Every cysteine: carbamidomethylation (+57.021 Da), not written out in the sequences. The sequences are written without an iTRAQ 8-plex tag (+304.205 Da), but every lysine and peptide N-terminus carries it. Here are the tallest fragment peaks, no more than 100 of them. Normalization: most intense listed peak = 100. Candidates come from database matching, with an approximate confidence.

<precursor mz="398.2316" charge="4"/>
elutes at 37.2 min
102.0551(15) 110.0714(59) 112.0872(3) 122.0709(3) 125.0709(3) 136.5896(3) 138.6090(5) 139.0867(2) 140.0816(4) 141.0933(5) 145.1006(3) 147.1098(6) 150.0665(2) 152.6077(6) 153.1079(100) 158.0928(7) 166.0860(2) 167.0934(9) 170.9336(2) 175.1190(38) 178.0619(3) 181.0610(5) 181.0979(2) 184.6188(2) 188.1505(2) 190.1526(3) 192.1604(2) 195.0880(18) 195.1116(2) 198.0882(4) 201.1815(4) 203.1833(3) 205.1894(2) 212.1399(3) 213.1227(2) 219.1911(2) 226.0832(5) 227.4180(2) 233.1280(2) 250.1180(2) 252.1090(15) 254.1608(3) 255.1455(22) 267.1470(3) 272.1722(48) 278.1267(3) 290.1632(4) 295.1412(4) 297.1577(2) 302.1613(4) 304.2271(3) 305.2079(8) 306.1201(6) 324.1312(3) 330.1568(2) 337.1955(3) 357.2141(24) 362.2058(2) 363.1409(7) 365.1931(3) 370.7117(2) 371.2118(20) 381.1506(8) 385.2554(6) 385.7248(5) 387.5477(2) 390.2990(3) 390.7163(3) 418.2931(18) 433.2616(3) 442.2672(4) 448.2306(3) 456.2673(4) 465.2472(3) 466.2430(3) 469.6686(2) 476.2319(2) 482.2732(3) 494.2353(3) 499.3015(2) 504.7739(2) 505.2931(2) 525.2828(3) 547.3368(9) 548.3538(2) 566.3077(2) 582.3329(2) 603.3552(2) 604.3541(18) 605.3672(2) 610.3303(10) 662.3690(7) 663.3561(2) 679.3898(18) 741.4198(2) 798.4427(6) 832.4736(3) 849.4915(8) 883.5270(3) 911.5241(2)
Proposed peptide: LEGHGLPT[Dehydrated]NLPR
Confidence in the match: 0.90
Modifications: dehydration on T8
Elemental formula: C64[13C]7H116N21[15N]O19
Monoisotopic mass: 1588.8992 Da
Precursor error: -1.2 ppm
Share of listed intensity explained: 57%
Cleavages seen: 11 of 11
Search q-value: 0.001
Observed mass: 1588.897 Da
Residues whose order the peaks leave open: none
Peak assignments: 102.0551 -> Imm-E; 110.0714 -> Imm-H; 112.0872 -> Imm-R-NH3; 136.5896 -> y2++; 158.0928 -> y1-NH3; 167.0934 -> GH-CO internal; 175.1190 -> y1; 181.0979 -> PT[Dehydrated] internal; 184.6188 -> y3-NH3++; 195.0880 -> GH internal; 198.0882 -> T[Dehydrated]N internal; 252.1090 -> GHG internal; 254.1608 -> y2-H2O; 255.1455 -> y2-NH3; 272.1722 -> y2; 295.1412 -> PT[Dehydrated]N internal; 306.1201 -> EGH-H2O internal; 324.1312 -> EGH internal; 362.2058 -> b4-H2O++; 365.1931 -> GHGL internal; 371.2118 -> b4++; 381.1506 -> EGHG internal; 385.2554 -> y3; 390.2990 -> a1; 390.7163 -> b5-H2O++; 418.2931 -> b1; 456.2673 -> b6++; 482.2732 -> y4-NH3; 499.3015 -> y4; 547.3368 -> b2; 582.3329 -> y5; 604.3541 -> b3; 662.3690 -> y6-NH3; 679.3898 -> y6; 741.4198 -> b4; 798.4427 -> b5; 832.4736 -> y8-NH3; 849.4915 -> y8; 883.5270 -> a6; 911.5241 -> b6

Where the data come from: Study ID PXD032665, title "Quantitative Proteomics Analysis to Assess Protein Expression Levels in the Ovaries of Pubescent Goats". Species of origin: Capra hircus. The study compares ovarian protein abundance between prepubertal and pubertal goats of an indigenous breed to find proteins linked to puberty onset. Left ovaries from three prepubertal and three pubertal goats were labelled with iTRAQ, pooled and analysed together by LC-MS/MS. Experimental condition: strain: Anhui white goat; material: ovary; itraq mix: prepubertal and pubertal ovaries. Proteolysis was carried out with trypsin. Mass spectrometer: Q Exactive HF.